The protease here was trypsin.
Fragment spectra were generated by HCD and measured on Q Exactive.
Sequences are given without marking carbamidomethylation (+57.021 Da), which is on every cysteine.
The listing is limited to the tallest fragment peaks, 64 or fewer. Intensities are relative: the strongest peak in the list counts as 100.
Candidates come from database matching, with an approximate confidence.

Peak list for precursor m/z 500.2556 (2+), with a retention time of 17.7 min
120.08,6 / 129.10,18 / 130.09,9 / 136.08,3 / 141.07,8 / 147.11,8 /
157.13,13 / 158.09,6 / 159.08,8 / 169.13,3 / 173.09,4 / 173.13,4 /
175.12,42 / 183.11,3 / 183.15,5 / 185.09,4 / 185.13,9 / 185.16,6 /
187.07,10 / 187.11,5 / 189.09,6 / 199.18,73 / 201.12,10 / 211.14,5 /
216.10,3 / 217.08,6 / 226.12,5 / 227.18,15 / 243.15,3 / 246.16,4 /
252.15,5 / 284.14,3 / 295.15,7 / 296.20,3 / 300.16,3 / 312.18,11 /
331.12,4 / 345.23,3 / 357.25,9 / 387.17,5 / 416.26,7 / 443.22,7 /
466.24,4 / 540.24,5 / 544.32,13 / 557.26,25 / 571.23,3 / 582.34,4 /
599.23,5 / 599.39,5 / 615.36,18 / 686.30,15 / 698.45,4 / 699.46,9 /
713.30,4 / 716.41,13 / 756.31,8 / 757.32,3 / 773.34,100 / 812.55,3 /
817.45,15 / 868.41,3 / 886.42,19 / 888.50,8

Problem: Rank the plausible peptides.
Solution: LLSENMHR
Posterior probability: 99%

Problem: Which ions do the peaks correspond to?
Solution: 158.09 [y1-NH3], 173.13 [internal-LS-CO], 175.12 [y1], 183.11 [internal-LS-H2O], 189.09 [internal-SE-CO], 199.18 [a2], 201.12 [internal-LS], 217.08 [internal-SE], 227.18 [b2], 295.15 [y2-NH3], 296.20 [b3-H2O], 312.18 [y2], 331.12 [internal-SEN], 387.17 [y6^2], 443.22 [y3], 540.24 [y4-NH3], 557.26 [y4], 686.30 [y5], 756.31 [y6-NH3], 773.34 [y6], 868.41 [y7-H2O], 886.42 [y7]

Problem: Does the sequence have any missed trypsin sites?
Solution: None were missed.

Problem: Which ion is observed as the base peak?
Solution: That peak, m/z 773.34, is y6: the last 6 residues (SENMHR), charge 1+.

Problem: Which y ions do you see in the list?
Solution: y1, y2, y3, y4, y5, y6 and y7.

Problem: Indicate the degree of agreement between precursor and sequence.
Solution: Referenced to the computed m/z of 500.2557, the error is -0.1 ppm.